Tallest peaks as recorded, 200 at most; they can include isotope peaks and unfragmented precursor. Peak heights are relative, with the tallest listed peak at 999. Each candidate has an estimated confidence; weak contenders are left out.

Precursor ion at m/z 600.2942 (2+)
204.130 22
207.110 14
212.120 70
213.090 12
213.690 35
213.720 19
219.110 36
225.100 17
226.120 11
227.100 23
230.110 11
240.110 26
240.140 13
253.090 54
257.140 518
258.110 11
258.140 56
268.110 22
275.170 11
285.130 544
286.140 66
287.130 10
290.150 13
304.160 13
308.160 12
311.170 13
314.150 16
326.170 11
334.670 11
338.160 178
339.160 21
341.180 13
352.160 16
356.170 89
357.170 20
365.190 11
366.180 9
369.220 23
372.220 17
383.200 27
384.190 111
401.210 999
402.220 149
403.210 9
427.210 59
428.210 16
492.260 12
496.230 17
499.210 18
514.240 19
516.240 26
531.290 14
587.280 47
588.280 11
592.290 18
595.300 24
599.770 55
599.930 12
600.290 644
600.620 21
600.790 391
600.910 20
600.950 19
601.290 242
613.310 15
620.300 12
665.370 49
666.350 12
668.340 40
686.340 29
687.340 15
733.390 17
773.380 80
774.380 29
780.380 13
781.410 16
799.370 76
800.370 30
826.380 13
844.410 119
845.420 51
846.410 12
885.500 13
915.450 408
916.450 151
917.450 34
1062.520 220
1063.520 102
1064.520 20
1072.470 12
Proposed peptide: HFAASVADPER (99%)
Modifications: none
Molecular formula: C52H78N16O17
Error: +0.6 ppm
Intensity explained: 84%
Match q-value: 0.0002
Cleavage: one end was not made by the enzyme
Order not shown by the fragments: E10-R11
Assigned peaks: int(FA) (219.110), int(PE) (227.100), a2 (257.140), b2 (285.130), int(VAD) (286.140), y2-NH3 (287.130), int(FAA) (290.150), y2 (304.160), y6-H2O^2+ (334.670), b3-H2O (338.160), b3-H2O isotope (339.160), b3 (356.170), b3 isotope (357.170), y3-H2O (383.200), y3-NH3 (384.190), y3 (401.210), b4 (427.210), b4 isotope (428.210), b5-H2O (496.230), y4-NH3 (499.210), b5 (514.240), y4 (516.240), y5 (587.280), y5 isotope (588.280), b6-H2O (595.300), p^2+ (600.290), p^2+ isotope (600.790), p^2+ 2nd isotope (601.290), b6 (613.310), y6-H2O (668.340), y6 (686.340), y6 isotope (687.340), y7 (773.380), y7 isotope (774.380), b8 (799.370), b8 isotope (800.370), y8 (844.410), y8 isotope (845.420), y9 (915.450), y9 isotope (916.450), y9 2nd isotope (917.450), y10 (1062.520), y10 isotope (1063.520), y10 2nd isotope (1064.520)

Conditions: The sample was obtained from Rattus norvegicus. The study compares the hepatotoxicity of 3-n-butylphthalide and its major metabolites in primary human and rat hepatocytes, and maps covalent protein adducts formed by the reactive metabolite 3-OH-NBP. It also tests whether glutathione or N-acetylcysteine reduces these adducts. The single deposited run appears to be a control sample from rat hepatocytes. Enzyme: trypsin. Data acquired on Q Exactive HF-X.